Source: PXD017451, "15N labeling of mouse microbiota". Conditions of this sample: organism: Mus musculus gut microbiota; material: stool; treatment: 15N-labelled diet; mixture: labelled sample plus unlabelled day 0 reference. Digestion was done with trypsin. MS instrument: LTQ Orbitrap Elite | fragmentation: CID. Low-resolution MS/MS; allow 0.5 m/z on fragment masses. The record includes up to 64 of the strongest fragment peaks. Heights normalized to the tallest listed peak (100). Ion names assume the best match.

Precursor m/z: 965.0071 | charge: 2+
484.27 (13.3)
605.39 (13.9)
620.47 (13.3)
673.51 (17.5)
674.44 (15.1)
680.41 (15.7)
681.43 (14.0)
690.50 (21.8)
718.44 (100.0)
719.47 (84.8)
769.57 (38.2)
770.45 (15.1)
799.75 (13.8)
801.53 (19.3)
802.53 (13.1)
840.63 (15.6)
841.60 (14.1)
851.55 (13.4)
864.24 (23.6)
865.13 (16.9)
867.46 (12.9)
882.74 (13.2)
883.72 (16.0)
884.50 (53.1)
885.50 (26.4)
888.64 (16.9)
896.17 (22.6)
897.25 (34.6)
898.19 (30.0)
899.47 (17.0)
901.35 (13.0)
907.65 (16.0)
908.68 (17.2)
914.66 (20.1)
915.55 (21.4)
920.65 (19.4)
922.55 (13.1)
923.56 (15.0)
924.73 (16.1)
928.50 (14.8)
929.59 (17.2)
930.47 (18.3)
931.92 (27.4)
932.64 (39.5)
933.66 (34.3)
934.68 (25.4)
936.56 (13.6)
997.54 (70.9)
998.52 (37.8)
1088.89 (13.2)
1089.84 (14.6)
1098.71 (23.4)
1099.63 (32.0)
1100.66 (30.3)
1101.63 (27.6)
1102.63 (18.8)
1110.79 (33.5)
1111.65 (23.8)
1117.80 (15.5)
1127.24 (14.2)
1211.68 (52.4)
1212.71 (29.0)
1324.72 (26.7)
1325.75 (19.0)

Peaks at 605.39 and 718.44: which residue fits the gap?
The separation is 113.05, consistent with leucine or isoleucine (L/I) at residue mass 113.08.

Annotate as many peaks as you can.
484.27 [y4], 769.57 [y6], 884.50 [y7], 997.54 [y8], 1110.79 [y9], 1211.68 [y10], 1324.72 [y11], 908.68 [y15(2+)], 605.39 [b5], 718.44 [b6], 932.64 [b8], 867.46 [y7-NH3], 801.53 [b7-H2O], 915.55 [b8-NH3], 690.50 [a6], 770.45 [y6 M+1], 885.50 [y7 M+1], 998.52 [y8 M+1], 1111.65 [y9 M+1], 1212.71 [y10 M+1], 1325.75 [y11 M+1]

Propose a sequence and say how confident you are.
- LAQYELTLLDWVEAHK (prob. 99%)